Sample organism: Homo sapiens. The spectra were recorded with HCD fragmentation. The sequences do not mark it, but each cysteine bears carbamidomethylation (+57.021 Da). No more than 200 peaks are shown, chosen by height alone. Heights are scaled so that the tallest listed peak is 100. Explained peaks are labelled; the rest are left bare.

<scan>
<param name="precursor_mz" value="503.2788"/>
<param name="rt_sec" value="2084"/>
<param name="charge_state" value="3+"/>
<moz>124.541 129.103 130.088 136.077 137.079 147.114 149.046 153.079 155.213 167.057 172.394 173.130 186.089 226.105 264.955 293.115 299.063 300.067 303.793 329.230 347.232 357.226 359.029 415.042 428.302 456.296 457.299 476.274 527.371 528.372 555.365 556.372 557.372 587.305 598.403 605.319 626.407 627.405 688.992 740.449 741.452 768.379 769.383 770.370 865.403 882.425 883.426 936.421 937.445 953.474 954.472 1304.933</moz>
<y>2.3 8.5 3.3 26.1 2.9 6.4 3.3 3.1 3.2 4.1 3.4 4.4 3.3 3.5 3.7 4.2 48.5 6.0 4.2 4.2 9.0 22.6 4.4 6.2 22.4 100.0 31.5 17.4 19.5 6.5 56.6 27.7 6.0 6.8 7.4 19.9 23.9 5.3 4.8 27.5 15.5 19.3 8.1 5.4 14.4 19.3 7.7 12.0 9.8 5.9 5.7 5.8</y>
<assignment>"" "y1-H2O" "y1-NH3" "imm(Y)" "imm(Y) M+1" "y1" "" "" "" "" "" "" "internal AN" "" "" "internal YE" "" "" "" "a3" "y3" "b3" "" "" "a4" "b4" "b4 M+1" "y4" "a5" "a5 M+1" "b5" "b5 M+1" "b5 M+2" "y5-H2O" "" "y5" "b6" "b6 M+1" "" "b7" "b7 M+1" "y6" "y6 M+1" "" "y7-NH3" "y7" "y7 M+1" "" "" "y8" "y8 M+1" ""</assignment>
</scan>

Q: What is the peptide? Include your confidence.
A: RSIVVANYEESIK
P(correct): 99%

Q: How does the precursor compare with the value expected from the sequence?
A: Computed m/z 503.2753, giving +6.9 ppm error.